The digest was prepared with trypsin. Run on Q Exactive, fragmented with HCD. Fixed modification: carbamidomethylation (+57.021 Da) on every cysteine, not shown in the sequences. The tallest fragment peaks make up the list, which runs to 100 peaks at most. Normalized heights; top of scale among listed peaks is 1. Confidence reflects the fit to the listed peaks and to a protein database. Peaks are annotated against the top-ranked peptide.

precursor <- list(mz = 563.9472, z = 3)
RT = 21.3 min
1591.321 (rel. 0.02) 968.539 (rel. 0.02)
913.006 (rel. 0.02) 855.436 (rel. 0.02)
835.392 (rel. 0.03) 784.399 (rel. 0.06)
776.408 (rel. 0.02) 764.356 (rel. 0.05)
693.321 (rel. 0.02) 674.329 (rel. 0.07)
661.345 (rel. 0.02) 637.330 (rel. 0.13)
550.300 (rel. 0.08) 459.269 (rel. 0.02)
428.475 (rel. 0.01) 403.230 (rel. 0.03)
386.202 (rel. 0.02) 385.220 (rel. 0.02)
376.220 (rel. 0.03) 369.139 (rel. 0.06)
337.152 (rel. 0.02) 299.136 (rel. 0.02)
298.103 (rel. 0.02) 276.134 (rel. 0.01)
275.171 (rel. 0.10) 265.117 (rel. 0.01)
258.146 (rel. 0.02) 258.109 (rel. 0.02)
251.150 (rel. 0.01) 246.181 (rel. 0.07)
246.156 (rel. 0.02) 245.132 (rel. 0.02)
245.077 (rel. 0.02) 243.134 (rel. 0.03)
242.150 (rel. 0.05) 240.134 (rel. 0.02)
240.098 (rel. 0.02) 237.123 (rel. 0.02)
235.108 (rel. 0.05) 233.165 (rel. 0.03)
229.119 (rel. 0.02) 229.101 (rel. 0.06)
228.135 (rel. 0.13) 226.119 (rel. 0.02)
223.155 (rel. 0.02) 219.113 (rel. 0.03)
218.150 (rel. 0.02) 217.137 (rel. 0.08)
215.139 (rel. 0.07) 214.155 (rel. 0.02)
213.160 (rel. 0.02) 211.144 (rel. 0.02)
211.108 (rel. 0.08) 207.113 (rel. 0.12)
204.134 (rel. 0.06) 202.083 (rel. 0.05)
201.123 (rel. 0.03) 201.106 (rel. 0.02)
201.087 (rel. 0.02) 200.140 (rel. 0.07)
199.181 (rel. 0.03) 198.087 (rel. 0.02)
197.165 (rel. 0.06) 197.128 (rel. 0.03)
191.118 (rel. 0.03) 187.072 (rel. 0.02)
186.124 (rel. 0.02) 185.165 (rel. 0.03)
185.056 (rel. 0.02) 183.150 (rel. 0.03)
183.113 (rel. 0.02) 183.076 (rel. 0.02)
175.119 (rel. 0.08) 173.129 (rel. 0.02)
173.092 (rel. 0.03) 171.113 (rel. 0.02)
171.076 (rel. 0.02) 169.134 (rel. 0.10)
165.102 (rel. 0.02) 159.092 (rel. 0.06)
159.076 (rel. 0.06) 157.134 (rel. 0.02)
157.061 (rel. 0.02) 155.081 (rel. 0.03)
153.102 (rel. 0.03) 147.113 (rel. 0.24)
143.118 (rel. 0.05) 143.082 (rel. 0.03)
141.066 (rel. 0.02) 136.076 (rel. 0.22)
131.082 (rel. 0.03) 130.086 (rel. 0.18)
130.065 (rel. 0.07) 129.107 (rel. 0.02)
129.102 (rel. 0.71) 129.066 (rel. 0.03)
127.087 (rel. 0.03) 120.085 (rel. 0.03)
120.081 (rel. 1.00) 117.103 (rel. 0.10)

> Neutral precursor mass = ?
That works out to 1688.820 Da: (m/z − 1.00728) × 3.

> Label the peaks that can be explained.
- 147.11: y1
- 218.15: y2
- 275.17: y3
- 403.23: y4
- 550.30: y5
- 637.33: y6
- 784.40: y7
- 855.44: y8
- 693.32: b7
- 764.36: b8
- 835.39: b9
- 129.10: y1-H2O
- 130.09: y1-NH3
- 200.14: y2-H2O
- 201.12: y2-NH3
- 258.15: y3-NH3
- 385.22: y4-H2O
- 386.20: y4-NH3
- 258.11: internal-DAA
- 120.08: imm F

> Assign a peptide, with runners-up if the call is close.
1) KTGSFGDAAAFSFQGAK (prob. 0.99)